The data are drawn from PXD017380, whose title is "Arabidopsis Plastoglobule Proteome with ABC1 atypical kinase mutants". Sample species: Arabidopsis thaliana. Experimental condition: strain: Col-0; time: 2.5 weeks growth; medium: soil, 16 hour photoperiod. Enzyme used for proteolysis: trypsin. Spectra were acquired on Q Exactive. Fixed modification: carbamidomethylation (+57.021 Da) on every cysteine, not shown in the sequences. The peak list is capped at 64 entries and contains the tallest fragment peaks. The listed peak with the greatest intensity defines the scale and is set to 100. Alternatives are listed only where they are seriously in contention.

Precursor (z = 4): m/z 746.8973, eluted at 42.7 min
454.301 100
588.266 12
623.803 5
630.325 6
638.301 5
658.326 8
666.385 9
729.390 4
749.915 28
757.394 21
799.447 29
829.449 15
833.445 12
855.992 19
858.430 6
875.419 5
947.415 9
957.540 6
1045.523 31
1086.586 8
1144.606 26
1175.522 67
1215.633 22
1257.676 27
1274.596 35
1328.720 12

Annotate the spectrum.
454.301 (y4+) | 666.385 (y6+ +PD) | 829.449 (y7+ +Y) | 957.540 (y8+ +K) | 1086.586 (y9+ +E) | 1215.633 (y10+ +E) | 1328.720 (y11+ +L) | 749.915 (y13++ +GI) | 799.447 (y14++ +V) | 855.992 (y15++ +I) | 658.326 (b5+) | 757.394 (b6+ +V) | 858.430 (b7+ +T) | 1175.522 (b10+ +DSD) | 588.266 (b10++) | 1274.596 (b11+ +V) | 630.325 (a5+)

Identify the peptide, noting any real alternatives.
IDDKWVTDSDVIVGILEEKYPDPPLK
Estimated probability: 99%
Could also be: none close

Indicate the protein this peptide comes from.
Glutathione S-transferase DHAR1, mitochondrial (DHAR1, Q9FWR4), residues 65 to 90.